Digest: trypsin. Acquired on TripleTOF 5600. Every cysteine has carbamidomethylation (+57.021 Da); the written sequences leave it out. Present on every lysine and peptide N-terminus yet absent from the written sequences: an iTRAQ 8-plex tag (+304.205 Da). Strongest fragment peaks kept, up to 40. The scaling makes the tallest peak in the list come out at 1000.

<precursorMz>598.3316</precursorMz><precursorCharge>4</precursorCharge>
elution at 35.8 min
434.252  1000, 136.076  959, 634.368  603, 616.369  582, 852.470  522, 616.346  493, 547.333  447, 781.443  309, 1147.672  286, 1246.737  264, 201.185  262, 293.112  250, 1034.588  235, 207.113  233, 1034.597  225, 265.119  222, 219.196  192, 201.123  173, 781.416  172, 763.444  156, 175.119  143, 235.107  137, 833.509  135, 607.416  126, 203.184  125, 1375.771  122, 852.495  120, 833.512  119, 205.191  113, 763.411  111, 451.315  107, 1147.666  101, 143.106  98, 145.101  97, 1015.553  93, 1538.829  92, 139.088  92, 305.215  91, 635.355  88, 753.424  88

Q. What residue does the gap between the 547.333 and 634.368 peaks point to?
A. The two peaks differ by 87.035; this matches serine (S), residue mass 87.032.

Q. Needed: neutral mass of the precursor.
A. 2389.297 Da, from (m/z − 1.00728) × 4.

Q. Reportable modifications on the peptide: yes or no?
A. None.

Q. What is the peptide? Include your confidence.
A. EISFAYEVLSNPEKR, secure, 99%

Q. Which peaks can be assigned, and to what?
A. imm(Y) = 136.076, y1 = 175.119, int. IS = 201.123, int. SF-CO = 207.113, int. SF = 235.107, int. YE-CO = 265.119, int. YE = 293.112, b1 = 434.252, b2 = 547.333, y2 = 607.416, b3-H2O = 616.369, b3 = 634.368, b4-H2O = 763.444, b4 = 781.443, y4 = 833.512, b5 = 852.470, b6 = 1015.553, y6 = 1034.588, y7 = 1147.672, y8 = 1246.737, y9 = 1375.771, y10 = 1538.829

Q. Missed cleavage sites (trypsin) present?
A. The sequence shows 1: after K14.

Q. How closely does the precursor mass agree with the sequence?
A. Error in ppm: -5.4 (calculated m/z 598.3348).